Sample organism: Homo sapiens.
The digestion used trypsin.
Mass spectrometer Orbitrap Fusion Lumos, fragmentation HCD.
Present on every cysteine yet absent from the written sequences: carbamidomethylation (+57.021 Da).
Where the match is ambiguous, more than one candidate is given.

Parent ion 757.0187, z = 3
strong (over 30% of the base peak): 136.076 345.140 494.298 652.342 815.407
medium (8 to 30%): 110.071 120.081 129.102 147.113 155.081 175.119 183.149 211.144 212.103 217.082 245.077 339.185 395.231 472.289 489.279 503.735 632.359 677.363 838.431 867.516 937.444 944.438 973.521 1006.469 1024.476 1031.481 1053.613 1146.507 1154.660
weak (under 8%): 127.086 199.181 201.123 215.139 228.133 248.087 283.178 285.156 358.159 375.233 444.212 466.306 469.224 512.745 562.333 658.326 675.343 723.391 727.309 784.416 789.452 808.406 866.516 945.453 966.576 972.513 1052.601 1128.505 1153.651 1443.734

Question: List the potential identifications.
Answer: PITLHDMESVDSEYYNSLR
Certainty: very high, 99%

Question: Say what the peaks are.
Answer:
mz,ion
110.07,imm H
136.08,imm Y
175.12,y1
183.15,a2
211.14,b2
339.19,b6^2
375.23,y3
469.22,b8^2
489.28,y4
503.74,b9-H2O^2
512.75,b9^2
562.33,b5
652.34,y5
677.36,b6
808.41,b7
815.41,y6
937.44,b8
944.44,y7
1006.47,b9-H2O
1024.48,b9
1031.48,y8
1128.51,y9-H2O
1146.51,y9

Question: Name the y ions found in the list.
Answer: y1, y3, y4, y5, y6, y7, y8 and y9.

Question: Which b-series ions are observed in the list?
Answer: b2, b5, b6, b7, b8 and b9.

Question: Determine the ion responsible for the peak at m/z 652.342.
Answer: mz=652.342; ion=y5; description=the last 5 residues (YNSLR), charge 1+

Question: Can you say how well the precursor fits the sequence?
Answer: Taking 757.0196 as the calculated m/z, the error equals -1.1 ppm.